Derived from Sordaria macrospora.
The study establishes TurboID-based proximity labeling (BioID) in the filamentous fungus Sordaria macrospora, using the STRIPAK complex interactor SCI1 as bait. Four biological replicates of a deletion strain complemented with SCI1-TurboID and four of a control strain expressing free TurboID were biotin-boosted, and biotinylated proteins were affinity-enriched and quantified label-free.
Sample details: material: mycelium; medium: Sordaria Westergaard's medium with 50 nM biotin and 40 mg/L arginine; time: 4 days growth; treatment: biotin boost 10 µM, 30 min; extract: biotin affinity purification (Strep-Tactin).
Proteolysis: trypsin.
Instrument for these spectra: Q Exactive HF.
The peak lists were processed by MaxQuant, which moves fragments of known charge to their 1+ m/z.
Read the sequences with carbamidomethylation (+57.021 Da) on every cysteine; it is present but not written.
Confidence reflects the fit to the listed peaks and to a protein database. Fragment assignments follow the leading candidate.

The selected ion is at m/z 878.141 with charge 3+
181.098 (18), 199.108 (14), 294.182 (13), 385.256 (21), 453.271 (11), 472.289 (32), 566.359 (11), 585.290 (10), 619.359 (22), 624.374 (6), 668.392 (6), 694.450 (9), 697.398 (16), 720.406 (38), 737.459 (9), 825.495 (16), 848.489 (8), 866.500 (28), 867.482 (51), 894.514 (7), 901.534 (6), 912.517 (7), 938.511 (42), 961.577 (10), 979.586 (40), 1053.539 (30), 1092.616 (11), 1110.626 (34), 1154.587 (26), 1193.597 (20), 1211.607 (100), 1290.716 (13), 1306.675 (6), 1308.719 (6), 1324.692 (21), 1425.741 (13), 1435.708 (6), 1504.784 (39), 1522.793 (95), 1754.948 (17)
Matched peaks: {"181.098": "b2-18", "199.108": "b2", "385.256": "y3", "453.271": "internal-PLLE", "472.289": "y4", "566.359": "internal-PLLEL", "585.290": "internal-PTLGTD", "619.359": "y5", "624.374": "b6", "697.398": "internal-PLLELM", "720.406": "y6", "737.459": "b7", "848.489": "b8-18", "866.500": "b8", "867.482": "y7", "938.511": "y8", "961.577": "b9-18", "979.586": "b9", "1053.539": "y9", "1092.616": "b10-18", "1110.626": "b10", "1154.587": "y10", "1193.597": "y11-18", "1211.607": "y11", "1290.716": "b12-18", "1306.675": "y12-18", "1308.719": "b12", "1324.692": "y12", "1425.741": "y13", "1504.784": "y14-18", "1522.793": "y14"}
Sequence: [Formyl]-GLSKPLLELMPTLGTDAFTFSPIR
Certainty: 80%
Alternative assignments: none of these (20%)